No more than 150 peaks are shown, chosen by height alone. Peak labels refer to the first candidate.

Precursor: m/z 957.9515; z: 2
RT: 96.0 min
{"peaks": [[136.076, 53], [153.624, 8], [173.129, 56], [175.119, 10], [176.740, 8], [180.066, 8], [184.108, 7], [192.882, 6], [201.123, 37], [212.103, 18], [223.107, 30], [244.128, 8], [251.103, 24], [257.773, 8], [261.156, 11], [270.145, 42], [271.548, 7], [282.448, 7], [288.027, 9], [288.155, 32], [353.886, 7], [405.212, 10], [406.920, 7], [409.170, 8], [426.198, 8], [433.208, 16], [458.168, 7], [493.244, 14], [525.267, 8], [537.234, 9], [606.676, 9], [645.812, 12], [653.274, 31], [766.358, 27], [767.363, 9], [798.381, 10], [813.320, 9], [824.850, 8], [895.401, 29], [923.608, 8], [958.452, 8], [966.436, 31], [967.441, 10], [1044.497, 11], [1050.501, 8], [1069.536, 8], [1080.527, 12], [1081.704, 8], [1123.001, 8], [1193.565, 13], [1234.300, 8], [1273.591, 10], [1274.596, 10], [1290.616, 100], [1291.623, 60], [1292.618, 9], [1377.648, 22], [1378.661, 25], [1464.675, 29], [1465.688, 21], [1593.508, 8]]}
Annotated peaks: 261.156 y(2) +NK; 493.244 y(4) +TM; 653.274 y(5) +C[Carbamidomethyl]; 766.358 y(6) +L; 895.401 y(7) +E; 966.436 y(8) +A; 1193.565 y(10) +NL; 1290.616 y(11) +P; 645.812 y(11)(2+); 1377.648 y(12) +S; 1464.675 y(13) +S; 201.123 b(2) +SL; 288.155 b(3) +S; 244.128 y(2)-17; 1273.591 y(11)-17; 270.145 b(3)-18; 433.208 b(4)-18; 173.129 a(2); 184.108 int. PN-28; 212.103 int. PN; 223.107 int. SY-28; 251.103 int. SY; 525.267 int. PNLAE; 136.076 Imm-Y; 767.363 y(6) 13C; 967.441 y(8) 13C; 1274.596 y(11)-17 13C; 1291.623 y(11) 13C; 1292.618 y(11) 13C2; 1378.661 y(12) 13C; 1465.688 y(13) 13C
Candidate peptides:
#1 SLSYSSPNLAELC[Carbamidomethyl]TMNK [very high, 99%]
Calculated monoisotopic mass: 1913.8863 Da
Matched intensity: 76%
Cleavages seen: 12 of 16
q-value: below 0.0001
Precursor neutral mass: 1913.888 Da
Residues the ladder does not order: S1-L2, N8-L9, T14-M15, N16-K17

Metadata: This sample is of Dicentrarchus labrax origin. European seabass juveniles were fed plant-based diets with four dietary methionine levels (0.77%, 1%, 1.36% and 1.66% w/w; 1% is the reference diet) for 85 days in triplicate tanks. Liver proteomes of three fish per tank (nine per diet) were compared by label-free shotgun proteomics to assess the hepatic response to methionine supplementation. The sample: material: liver; time: 85 days of feeding. For digestion, trypsin was used. Run on Q Exactive.